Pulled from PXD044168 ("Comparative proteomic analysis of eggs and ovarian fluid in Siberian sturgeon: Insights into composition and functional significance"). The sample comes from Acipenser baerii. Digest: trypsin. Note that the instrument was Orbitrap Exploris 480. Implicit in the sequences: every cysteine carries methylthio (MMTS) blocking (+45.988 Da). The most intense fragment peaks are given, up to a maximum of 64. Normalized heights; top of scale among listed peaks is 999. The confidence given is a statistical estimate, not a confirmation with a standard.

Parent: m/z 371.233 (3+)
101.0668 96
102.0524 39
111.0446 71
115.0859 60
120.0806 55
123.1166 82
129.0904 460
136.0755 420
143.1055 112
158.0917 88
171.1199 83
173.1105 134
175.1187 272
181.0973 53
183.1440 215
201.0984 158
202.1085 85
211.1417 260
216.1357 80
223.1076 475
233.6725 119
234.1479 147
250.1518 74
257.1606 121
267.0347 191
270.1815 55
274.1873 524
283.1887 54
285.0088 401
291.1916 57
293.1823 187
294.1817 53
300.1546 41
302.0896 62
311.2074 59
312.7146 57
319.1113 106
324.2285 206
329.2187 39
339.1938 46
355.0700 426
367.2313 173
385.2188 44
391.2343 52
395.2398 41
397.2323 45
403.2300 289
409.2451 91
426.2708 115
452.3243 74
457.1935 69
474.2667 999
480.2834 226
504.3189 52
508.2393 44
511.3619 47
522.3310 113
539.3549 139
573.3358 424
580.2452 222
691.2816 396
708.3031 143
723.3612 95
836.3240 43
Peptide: SKPLLVAEVR - firm, 99%
Modified residues: none; Molecular formula: C50H90N14O14; Share of listed intensity explained: 37%; Bonds covered: 7 of 9; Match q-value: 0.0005; Neutral mass: 1110.677 Da; Cleavage: one end was not made by the enzyme
Annotation:
y1: 175.12
y2: 274.19
y3: 403.23
y4: 474.27
y5: 573.34
b2: 216.14
b4: 426.27
b5: 539.35
b5^2+: 270.18
y1-NH3: 158.09
y2-NH3: 257.16
y3-H2O: 385.22
y9-NH3^2+: 504.32
b4-NH3: 409.25
b5-NH3: 522.33
a5: 511.36
internal VAE: 300.15
internal PLL: 324.23
internal KPLL: 452.32